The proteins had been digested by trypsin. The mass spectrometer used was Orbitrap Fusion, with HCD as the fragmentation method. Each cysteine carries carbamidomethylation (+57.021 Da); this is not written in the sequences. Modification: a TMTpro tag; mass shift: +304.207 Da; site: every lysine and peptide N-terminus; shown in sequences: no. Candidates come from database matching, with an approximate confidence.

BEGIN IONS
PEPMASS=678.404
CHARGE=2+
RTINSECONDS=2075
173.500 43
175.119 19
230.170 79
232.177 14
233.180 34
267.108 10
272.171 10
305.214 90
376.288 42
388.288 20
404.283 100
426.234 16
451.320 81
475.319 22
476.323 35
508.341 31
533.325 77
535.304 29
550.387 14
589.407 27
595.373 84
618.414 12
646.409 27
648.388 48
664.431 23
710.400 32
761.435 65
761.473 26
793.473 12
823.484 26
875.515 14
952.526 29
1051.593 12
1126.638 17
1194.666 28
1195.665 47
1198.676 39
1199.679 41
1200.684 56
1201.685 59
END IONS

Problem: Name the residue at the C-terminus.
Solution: Residue: lysine (K).

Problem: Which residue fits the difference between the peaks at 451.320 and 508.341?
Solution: gap=57.021; residue=glycine (G); residue mass=57.021

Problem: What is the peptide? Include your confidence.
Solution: VEIDSGK (near certain, 99%)

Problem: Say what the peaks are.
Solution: y1 +K (451.320), y2 +G (508.341), y3 +S (595.373), y4 +D (710.400), y5 +I (823.484), y6 +E (952.526), b1 +V (404.283), b2 +E (533.325), b3 +I (646.409), b4 +D (761.435), a1 (376.288), a3 (618.414), tag ion (305.214)

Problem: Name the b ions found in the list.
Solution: b1, b2, b3 and b4.

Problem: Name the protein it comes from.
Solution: Bridge-like lipid transfer protein family member 1 (Bltp1, F1LVK0), residues 3868 to 3874 (other genes whose proteins hold it: 1).

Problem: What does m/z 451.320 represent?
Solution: The identity of the m/z 451.320 peak is y1: the last residue (K), charge 1+.